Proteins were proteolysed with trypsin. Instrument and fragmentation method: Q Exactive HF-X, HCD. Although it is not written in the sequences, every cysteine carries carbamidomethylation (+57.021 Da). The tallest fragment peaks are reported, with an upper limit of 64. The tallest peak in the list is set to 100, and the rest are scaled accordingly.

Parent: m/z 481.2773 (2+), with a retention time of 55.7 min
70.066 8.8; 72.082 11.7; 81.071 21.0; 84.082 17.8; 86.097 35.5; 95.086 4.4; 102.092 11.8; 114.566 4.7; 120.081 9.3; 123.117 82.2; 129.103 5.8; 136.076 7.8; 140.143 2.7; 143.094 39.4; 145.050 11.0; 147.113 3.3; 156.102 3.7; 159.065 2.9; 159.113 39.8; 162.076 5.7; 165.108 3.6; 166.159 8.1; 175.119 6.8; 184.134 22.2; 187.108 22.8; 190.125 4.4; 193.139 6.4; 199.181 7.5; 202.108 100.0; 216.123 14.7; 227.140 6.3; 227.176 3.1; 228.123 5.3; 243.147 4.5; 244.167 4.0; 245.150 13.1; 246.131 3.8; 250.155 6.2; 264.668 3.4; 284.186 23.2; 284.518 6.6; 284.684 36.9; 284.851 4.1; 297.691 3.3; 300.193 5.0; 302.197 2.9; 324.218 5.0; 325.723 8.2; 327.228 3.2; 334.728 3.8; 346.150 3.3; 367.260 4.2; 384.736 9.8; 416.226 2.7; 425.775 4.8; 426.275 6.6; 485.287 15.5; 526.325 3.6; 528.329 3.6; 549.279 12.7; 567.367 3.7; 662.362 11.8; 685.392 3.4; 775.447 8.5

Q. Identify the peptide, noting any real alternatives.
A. SVILTSWR, probability 0.95

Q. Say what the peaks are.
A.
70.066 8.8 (none); 72.082 11.7 (imm(V)); 81.071 21.0 (none); 84.082 17.8 (none); 86.097 35.5 (imm(L/I)); 95.086 4.4 (none); 102.092 11.8 (none); 114.566 4.7 (none); 120.081 9.3 (none); 123.117 82.2 (none); 129.103 5.8 (none); 136.076 7.8 (none); 140.143 2.7 (none); 143.094 39.4 (none); 145.050 11.0 (none); 147.113 3.3 (none); 156.102 3.7 (none); 159.065 2.9 (none); 159.113 39.8 (a2); 162.076 5.7 (none); 165.108 3.6 (none); 166.159 8.1 (none); 175.119 6.8 (y1); 184.134 22.2 (none); 187.108 22.8 (b2); 190.125 4.4 (none); 193.139 6.4 (none); 199.181 7.5 (none); 202.108 100.0 (none); 216.123 14.7 (none); 227.140 6.3 (none); 227.176 3.1 (none); 228.123 5.3 (none); 243.147 4.5 (none); 244.167 4.0 (none); 245.150 13.1 (none); 246.131 3.8 (none); 250.155 6.2 (none); 264.668 3.4 (none); 284.186 23.2 (none); 284.518 6.6 (none); 284.684 36.9 (none); 284.851 4.1 (none); 297.691 3.3 (none); 300.193 5.0 (b3); 302.197 2.9 (none); 324.218 5.0 (none); 325.723 8.2 (none); 327.228 3.2 (none); 334.728 3.8 (none); 346.150 3.3 (none); 367.260 4.2 (none); 384.736 9.8 (none); 416.226 2.7 (none); 425.775 4.8 (none); 426.275 6.6 (none); 485.287 15.5 (none); 526.325 3.6 (none); 528.329 3.6 (none); 549.279 12.7 (y4); 567.367 3.7 (none); 662.362 11.8 (y5); 685.392 3.4 (none); 775.447 8.5 (y6)

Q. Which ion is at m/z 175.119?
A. The annotation at m/z 175.119 is y1, which stands for the last residue (R), charge 1+.